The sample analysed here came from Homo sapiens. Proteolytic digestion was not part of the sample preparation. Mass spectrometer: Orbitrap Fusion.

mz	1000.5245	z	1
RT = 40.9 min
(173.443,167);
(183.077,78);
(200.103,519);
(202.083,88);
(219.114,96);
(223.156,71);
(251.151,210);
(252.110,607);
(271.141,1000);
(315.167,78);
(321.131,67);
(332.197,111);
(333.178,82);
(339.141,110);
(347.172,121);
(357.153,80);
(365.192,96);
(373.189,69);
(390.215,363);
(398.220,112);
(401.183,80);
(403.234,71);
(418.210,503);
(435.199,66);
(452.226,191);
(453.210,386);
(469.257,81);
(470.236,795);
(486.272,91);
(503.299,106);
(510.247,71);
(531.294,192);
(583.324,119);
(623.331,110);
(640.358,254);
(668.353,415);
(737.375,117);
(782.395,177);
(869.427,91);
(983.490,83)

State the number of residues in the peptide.
Residues: 9.

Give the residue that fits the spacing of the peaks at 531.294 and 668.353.
Subtraction gives 137.059, which matches the residue mass of histidine (H) (137.059).

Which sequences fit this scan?
1. AQAFIHNSL: 0.99

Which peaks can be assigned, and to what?
200.103 is b2 | 202.083 is internal NS | 219.114 is internal AF | 223.156 is internal IH-CO | 251.151 is internal IH | 252.110 is internal HN | 271.141 is b3 | 315.167 is y3-H2O | 321.131 is internal HNS-H2O | 332.197 is internal AFI | 333.178 is y3 | 339.141 is internal HNS | 347.172 is internal QAF | 365.192 is internal IHN | 390.215 is a4 | 398.220 is internal FIH | 401.183 is b4-NH3 | 418.210 is b4 | 452.226 is y4-H2O | 453.210 is y4-NH3 | 469.257 is internal AFIH | 470.236 is y4 | 503.299 is a5 | 531.294 is b5 | 583.324 is y5 | 640.358 is a6 | 668.353 is b6 | 782.395 is b7 | 869.427 is b8 | 983.490 is prec-NH3